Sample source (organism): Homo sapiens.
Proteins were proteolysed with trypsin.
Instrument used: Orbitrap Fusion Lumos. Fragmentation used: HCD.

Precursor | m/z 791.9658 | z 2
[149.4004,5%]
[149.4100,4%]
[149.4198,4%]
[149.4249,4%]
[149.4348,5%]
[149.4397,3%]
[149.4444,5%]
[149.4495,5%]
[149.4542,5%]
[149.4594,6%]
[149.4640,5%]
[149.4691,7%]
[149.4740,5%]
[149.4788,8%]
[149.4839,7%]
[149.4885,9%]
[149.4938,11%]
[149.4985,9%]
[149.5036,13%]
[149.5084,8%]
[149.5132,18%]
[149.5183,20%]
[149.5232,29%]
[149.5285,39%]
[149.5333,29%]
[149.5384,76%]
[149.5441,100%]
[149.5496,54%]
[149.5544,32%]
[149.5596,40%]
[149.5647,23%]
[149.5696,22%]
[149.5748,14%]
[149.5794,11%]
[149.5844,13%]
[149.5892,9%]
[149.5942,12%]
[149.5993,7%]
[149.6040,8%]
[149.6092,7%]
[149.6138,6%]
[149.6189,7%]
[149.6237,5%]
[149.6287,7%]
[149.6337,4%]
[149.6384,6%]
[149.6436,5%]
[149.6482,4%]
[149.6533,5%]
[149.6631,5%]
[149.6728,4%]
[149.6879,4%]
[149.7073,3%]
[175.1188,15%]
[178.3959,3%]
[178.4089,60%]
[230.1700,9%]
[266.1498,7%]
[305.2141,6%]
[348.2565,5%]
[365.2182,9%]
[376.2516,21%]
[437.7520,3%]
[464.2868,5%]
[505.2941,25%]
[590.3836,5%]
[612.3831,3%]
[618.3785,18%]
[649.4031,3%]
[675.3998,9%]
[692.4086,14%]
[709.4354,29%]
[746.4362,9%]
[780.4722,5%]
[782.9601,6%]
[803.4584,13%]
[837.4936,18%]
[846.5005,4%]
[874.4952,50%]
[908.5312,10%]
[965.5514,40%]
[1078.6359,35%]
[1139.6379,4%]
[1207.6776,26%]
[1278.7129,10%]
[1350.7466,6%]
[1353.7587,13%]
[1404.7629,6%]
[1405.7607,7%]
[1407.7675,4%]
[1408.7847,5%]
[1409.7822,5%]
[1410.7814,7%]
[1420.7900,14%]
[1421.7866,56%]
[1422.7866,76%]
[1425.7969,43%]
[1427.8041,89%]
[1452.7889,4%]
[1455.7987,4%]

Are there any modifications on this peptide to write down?
Yes, it has a TMTpro tag on the N-terminus.

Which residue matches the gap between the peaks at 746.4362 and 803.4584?
Gap 57.0222: glycine (G), residue mass 57.0215.

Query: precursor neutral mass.
That works out to 1581.917 Da: (m/z − 1.00728) × 2.

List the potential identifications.
[TMTpro]-AELGAGAPPAVVAR (99%)

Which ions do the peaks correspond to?
- 175.1188: y1
- 266.1498: int(APP)
- 305.2141: intact tag
- 348.2565: a1
- 365.2182: int(PPAV)
- 376.2516: b1
- 464.2868: int(PPAVV)
- 505.2941: b2
- 590.3836: a3
- 612.3831: y6
- 618.3785: b3
- 675.3998: b4
- 692.4086: y7-NH3
- 709.4354: y7
- 746.4362: b5
- 780.4722: y8
- 782.9601: parent-H2O++
- 803.4584: b6
- 837.4936: y9
- 846.5005: a7
- 874.4952: b7
- 908.5312: y10
- 965.5514: y11
- 1078.6359: y12
- 1139.6379: b10
- 1207.6776: y13

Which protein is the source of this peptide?
MAP7 domain-containing protein 1 (MAP7D1, Q3KQU3), residues 7 to 20.

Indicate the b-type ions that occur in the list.
b1, b2, b3, b4, b5, b6, b7 and b10.

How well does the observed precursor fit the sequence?
Taking 791.9654 as the calculated m/z, the error equals +0.5 ppm.

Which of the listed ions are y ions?
y1, y6, y7, y8, y9, y10, y11, y12 and y13.